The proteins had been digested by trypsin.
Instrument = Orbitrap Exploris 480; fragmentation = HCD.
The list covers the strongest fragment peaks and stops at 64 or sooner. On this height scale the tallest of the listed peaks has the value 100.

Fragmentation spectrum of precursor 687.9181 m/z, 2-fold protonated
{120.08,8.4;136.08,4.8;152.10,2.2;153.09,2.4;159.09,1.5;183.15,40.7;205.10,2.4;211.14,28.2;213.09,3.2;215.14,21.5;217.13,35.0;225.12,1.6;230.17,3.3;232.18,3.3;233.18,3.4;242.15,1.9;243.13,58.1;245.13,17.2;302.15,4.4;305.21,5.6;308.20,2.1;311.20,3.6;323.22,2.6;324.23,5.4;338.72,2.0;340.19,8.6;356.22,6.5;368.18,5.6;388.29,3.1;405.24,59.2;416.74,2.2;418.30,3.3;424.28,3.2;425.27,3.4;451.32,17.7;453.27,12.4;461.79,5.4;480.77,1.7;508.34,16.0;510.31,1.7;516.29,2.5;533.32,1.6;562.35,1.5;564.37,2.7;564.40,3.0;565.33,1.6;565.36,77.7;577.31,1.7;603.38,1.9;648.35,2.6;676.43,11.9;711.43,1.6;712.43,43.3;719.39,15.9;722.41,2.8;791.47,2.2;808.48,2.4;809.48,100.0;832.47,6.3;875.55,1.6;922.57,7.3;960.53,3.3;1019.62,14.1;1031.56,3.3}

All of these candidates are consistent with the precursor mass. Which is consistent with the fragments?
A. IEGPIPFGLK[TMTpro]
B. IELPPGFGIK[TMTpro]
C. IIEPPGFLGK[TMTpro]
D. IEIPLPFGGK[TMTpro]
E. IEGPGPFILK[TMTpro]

Answer: D
In terms of matched b and y ions, the counts are 3 for A, 9 for B, 8 for C, 13 for D and 3 for E.

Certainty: very strong, 99%
Peak annotations: 451.32 y1, 508.34 y2, 565.36 y3, 712.43 y4, 809.48 y5, 405.24 y5(2+), 922.57 y6, 461.79 y6(2+), 1019.62 y7, 510.31 y7(2+), 243.13 b2, 356.22 b3, 453.27 b4, 225.12 b2-H2O, 215.14 a2, 425.27 a4, 183.15 internal IP-CO, 205.10 internal FG, 211.14 internal IP, 217.13 internal PF-CO, 245.13 internal PF, 302.15 internal PFG, 308.20 internal PLP, 324.23 internal IPL, 340.19 internal EIP, 120.08 immonium F, 305.21 tag ion